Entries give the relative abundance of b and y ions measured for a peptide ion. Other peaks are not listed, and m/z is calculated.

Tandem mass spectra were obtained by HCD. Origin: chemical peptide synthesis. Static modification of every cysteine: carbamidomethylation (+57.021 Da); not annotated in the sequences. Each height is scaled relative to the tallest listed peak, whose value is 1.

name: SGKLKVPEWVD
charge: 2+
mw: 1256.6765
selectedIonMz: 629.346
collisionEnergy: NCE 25
ms2:
  - [134.04, 0.03, "y1"]
  - [233.11, 0.18, "y2"]
  - [273.16, 0.06, "b3"]
  - [386.24, 0.08, "b4"]
  - [419.19, 0.06, "y3"]
  - [420.25, 0.01, "b8²⁺"]
  - [513.29, 0.46, "b9²⁺"]
  - [514.33, 0.06, "b5"]
  - [557.32, 0.04, "y9²⁺"]
  - [562.83, 1.00, "b10²⁺"]
  - [585.83, 0.02, "y10²⁺"]
  - [613.40, 0.30, "b6"]
  - [645.29, 0.22, "y5"]
  - [744.36, 0.05, "y6"]
  - [839.50, 0.08, "b8"]
  - [872.45, 0.06, "y7"]
  - [985.54, 0.08, "y8"]
  - [1025.58, 0.20, "b9"]

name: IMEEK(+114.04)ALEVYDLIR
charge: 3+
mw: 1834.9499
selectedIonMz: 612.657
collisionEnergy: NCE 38
ms2:
  - [175.12, 0.30, "y1"]
  - [245.13, 0.17, "b2"]
  - [288.20, 0.10, "y2"]
  - [340.19, 0.03, "y5²⁺"]
  - [374.17, 0.06, "b3"]
  - [401.29, 0.55, "y3"]
  - [503.22, 0.03, "b4"]
  - [516.31, 0.52, "y4"]
  - [679.38, 1.00, "y5"]
  - [745.35, 0.03, "b5"]
  - [778.45, 0.66, "y6"]
  - [816.39, 0.11, "b6"]
  - [907.49, 0.66, "y7"]
  - [929.48, 0.04, "b7"]
  - [1020.57, 0.43, "y8"]
  - [1058.52, 0.05, "b8"]
  - [1091.61, 0.43, "y9"]
  - [1333.75, 0.03, "y10"]
  - [1462.79, 0.02, "y11"]

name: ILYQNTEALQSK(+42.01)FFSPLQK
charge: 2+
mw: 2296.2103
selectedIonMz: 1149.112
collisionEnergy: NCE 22
ms2:
  - [147.11, 0.04, "y1"]
  - [227.18, 0.09, "b2"]
  - [275.17, 0.09, "y2"]
  - [388.26, 0.01, "y3"]
  - [390.24, 0.05, "b3"]
  - [485.31, 1.00, "y4"]
  - [518.30, 0.11, "b4"]
  - [572.34, 0.79, "y5"]
  - [632.34, 0.12, "b5"]
  - [719.41, 0.34, "y6"]
  - [733.39, 0.09, "b6"]
  - [862.43, 0.17, "b7"]
  - [866.48, 0.47, "y7"]
  - [890.47, 0.01, "y15²⁺"]
  - [933.47, 0.23, "b8"]
  - [954.50, 0.21, "y16²⁺"]
  - [955.49, 0.02, "b16²⁺"]
  - [1036.03, 0.42, "y17²⁺"]
  - [1046.55, 0.29, "b9"]
  - [1076.06, 0.01, "b18²⁺"]
  - [1092.57, 0.03, "y18²⁺"]
  - [1123.61, 0.56, "y9"]
  - [1174.61, 0.26, "b10"]
  - [1251.67, 0.47, "y10"]
  - [1261.64, 0.07, "b11"]
  - [1364.76, 0.27, "y11"]
  - [1431.75, 0.11, "b12"]
  - [1435.79, 0.30, "y12"]
  - [1564.84, 0.16, "y13"]
  - [1578.82, 0.09, "b13"]
  - [1665.88, 0.10, "y14"]
  - [1725.88, 0.12, "b14"]
  - [1779.93, 0.08, "y15"]
  - [1812.92, 0.11, "b15"]

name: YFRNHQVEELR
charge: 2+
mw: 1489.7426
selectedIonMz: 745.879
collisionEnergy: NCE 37
ms2:
  - [175.12, 0.70, "y1"]
  - [288.20, 1.00, "y2"]
  - [311.14, 0.08, "b2"]
  - [359.67, 0.05, "b5²⁺"]
  - [417.25, 0.21, "y3"]
  - [423.70, 0.29, "b6²⁺"]
  - [455.74, 0.05, "y7²⁺"]
  - [467.24, 0.16, "b3"]
  - [473.24, 0.16, "b7²⁺"]
  - [512.76, 0.06, "y8²⁺"]
  - [537.76, 0.15, "b8²⁺"]
  - [546.29, 0.12, "y4"]
  - [581.28, 0.09, "b4"]
  - [590.81, 0.07, "y9²⁺"]
  - [602.28, 0.17, "b9²⁺"]
  - [645.36, 0.18, "y5"]
  - [658.82, 0.03, "b10²⁺"]
  - [664.35, 0.06, "y10²⁺"]
  - [718.34, 0.23, "b5"]
  - [773.42, 0.25, "y6"]
  - [846.40, 0.12, "b6"]
  - [910.47, 0.28, "y7"]
  - [945.47, 0.07, "b7"]
  - [1024.52, 0.28, "y8"]
  - [1074.51, 0.21, "b8"]
  - [1203.55, 0.34, "b9"]
  - [1316.64, 0.06, "b10"]

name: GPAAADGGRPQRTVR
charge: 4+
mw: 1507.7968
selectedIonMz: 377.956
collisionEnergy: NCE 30
ms2:
  - [155.08, 0.20, "b2"]
  - [175.12, 0.07, "y1"]
  - [226.12, 0.06, "b3"]
  - [342.87, 0.60, "y9³⁺"]
  - [375.24, 0.03, "y3"]
  - [378.73, 0.10, "y6²⁺"]
  - [381.21, 0.06, "y10³⁺"]
  - [404.89, 0.24, "y11³⁺"]
  - [428.57, 0.65, "y12³⁺"]
  - [452.25, 1.00, "y13³⁺"]
  - [484.60, 0.02, "y14³⁺"]
  - [513.80, 0.16, "y9²⁺"]
  - [567.79, 0.03, "b12²⁺"]
  - [571.31, 0.11, "y10²⁺"]
  - [606.83, 0.25, "y11²⁺"]
  - [642.35, 0.12, "y12²⁺"]

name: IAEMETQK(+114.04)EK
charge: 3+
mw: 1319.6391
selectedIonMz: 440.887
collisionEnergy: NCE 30
ms2:
  - [147.11, 0.36, "y1"]
  - [185.13, 0.60, "b2"]
  - [276.16, 0.34, "y2"]
  - [314.17, 0.47, "b3"]
  - [374.20, 0.05, "y5²⁺"]
  - [445.21, 0.11, "b4"]
  - [504.24, 0.09, "y7²⁺"]
  - [518.29, 1.00, "y3"]
  - [574.25, 0.10, "b5"]
  - [604.28, 0.11, "y9²⁺"]
  - [646.35, 0.34, "y4"]
  - [747.40, 0.91, "y5"]
  - [876.44, 0.54, "y6"]
  - [1007.48, 0.38, "y7"]

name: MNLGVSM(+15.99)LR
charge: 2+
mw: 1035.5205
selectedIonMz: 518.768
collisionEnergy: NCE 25
ms2:
  - [175.12, 0.03, "y1"]
  - [246.09, 0.83, "b2"]
  - [288.20, 0.03, "y2"]
  - [359.17, 0.24, "b3"]
  - [396.23, 0.15, "y7²⁺"]
  - [416.20, 0.07, "b4"]
  - [435.24, 0.04, "y3"]
  - [453.25, 0.06, "y8²⁺"]
  - [515.26, 0.05, "b5"]
  - [522.27, 0.62, "y4"]
  - [621.34, 0.25, "y5"]
  - [678.36, 1.00, "y6"]
  - [791.44, 0.64, "y7"]
  - [905.49, 0.17, "y8"]

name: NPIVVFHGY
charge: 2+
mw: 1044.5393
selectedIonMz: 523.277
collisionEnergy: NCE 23
ms2:
  - [182.08, 0.35, "y1"]
  - [212.10, 0.25, "b2"]
  - [239.10, 0.08, "y2"]
  - [325.19, 0.64, "b3"]
  - [361.19, 0.02, "y6²⁺"]
  - [376.16, 0.13, "y3"]
  - [404.23, 0.12, "b7²⁺"]
  - [417.73, 0.16, "y7²⁺"]
  - [424.26, 0.22, "b4"]
  - [432.74, 0.09, "b8²⁺"]
  - [466.26, 1.00, "y8²⁺"]
  - [622.30, 0.61, "y5"]
  - [670.39, 0.02, "b6"]
  - [721.37, 0.67, "y6"]
  - [807.45, 0.03, "b7"]
  - [834.45, 0.22, "y7"]
  - [931.50, 0.02, "y8"]